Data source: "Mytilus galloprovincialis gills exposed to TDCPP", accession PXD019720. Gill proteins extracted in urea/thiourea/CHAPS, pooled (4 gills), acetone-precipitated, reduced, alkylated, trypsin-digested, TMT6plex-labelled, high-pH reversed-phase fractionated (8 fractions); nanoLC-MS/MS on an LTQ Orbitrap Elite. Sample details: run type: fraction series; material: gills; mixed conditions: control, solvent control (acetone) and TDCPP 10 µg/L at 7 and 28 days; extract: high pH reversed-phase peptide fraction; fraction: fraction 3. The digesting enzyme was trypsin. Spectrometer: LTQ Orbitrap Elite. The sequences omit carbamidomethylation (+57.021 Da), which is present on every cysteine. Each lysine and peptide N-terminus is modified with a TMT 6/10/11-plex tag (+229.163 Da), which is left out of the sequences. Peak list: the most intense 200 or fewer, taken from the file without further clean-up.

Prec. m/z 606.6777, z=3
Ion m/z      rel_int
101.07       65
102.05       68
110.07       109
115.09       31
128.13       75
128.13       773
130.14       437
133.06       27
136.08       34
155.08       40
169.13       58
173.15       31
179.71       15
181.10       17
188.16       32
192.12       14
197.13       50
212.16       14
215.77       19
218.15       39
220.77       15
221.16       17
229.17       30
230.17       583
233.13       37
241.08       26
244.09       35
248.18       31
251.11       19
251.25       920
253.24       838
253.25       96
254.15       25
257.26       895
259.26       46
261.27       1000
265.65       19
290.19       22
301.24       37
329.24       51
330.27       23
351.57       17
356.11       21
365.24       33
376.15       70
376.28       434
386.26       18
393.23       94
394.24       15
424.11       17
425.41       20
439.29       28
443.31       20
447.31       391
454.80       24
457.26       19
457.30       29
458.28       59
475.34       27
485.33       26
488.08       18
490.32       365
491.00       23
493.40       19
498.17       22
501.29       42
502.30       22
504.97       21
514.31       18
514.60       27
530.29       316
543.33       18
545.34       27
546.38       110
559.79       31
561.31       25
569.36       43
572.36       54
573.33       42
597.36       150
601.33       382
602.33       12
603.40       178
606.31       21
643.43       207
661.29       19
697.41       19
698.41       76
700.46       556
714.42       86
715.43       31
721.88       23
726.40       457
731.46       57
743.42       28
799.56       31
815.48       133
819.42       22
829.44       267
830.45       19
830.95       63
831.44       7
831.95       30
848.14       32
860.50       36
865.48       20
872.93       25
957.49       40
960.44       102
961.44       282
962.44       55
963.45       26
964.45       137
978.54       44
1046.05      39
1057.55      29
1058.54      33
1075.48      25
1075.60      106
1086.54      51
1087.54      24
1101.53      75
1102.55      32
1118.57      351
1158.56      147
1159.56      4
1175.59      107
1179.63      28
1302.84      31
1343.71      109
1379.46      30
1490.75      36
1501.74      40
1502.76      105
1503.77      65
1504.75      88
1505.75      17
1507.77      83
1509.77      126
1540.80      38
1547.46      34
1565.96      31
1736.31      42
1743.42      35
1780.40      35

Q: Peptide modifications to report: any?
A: Modifications to report: none.

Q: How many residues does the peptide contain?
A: It has 12 residues.

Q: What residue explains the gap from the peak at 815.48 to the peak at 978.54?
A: Subtraction gives 163.06, which matches the residue mass of tyrosine (Y) (163.06).

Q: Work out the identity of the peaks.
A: y1+ (376.28) | y2+ (447.31) | y3+ (546.38) | y4+ (643.43) | y5+ (700.46) | y6+ (815.48) | y7+ (978.54) | y8+ (1075.60) | b1+ (329.24) | b2+ (458.28) | b4+ (743.42) | b7+ (1118.57) | b7++ (559.79) | b8+ (1175.59) | b11++ (721.88) | y10-NH3+ (1343.71) | b3-NH3+ (597.36) | b4-NH3+ (726.40) | b7-NH3+ (1101.53) | b8-NH3+ (1158.56) | a1+ (301.24) | a4+ (715.43) | internal GPV (254.15) | internal PYD (376.15) | E immonium (102.05) | Y immonium (136.08) | whole tag (230.17) | reporter (128.13) | reporter (128.13) | reporter (130.14) | b8-NH3+ M+1 (1159.56)

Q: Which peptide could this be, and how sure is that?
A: VEREPYDGPVAK
Reliability: high
Likely also present: YHAIDQEQINK [z=3] - y2+ (490.32) | b2+ (530.29) | b3+ (601.33) | y3+ (603.40) | y4+ (731.46) | b5+ (829.44) | y5+ (860.50) | b6+ (957.49) | b7+ (1086.54)